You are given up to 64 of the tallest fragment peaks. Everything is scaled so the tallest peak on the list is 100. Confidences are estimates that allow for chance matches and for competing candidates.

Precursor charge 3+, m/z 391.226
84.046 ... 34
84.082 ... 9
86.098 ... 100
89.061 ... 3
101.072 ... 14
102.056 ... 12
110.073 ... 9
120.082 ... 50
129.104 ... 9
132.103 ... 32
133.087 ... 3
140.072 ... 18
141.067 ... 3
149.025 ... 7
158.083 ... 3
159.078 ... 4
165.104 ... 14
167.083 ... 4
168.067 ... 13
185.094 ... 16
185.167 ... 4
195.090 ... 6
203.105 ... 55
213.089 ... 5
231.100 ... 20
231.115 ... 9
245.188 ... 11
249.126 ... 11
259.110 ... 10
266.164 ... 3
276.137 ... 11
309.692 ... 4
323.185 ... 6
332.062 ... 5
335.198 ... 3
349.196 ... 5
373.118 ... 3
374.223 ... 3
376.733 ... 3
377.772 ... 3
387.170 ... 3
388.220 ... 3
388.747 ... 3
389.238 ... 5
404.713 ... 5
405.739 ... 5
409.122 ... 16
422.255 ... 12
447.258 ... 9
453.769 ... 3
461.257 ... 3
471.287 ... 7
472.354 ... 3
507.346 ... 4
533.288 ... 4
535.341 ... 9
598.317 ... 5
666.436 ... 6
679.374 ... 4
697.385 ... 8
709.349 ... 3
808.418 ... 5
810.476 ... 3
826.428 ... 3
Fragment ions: y1 (132.103) | y2 (245.188) | y4 (472.354) | y6 (666.436) | y8^2 (471.287) | b2 (231.100) | y7-NH3^2 (389.238) | b2-H2O (213.089) | a2 (203.105) | int GH (195.090) | int HK (266.164) | int FQ (276.137) | int GHK (323.185) | int GHKV (422.255) | imm(E-H2O) (84.046) | imm(K-NH3) (84.082) | imm(L/I) (86.098) | imm(Q) (101.072) | imm(E) (102.056) | imm(H) (110.073) | imm(F) (120.082)
First choice: TEFQGHKVIL - almost certain
Modified residues: none; Matched intensity: 62%; From protein: Zinc finger and BTB domain-containing protein 6 (ZBTB6, Q15916); Residues: 42-51; Precursor neutral mass: 1170.656 Da

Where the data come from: Species: Homo sapiens. Sample conditions: strain: HAP1; material: cultured cells; extract: HLA class I immunopeptides (W6/32 immunoprecipitation). Was there a digestion step? No, the peptides were measured without protease treatment. Which instrument and fragmentation? Q Exactive HF and HCD.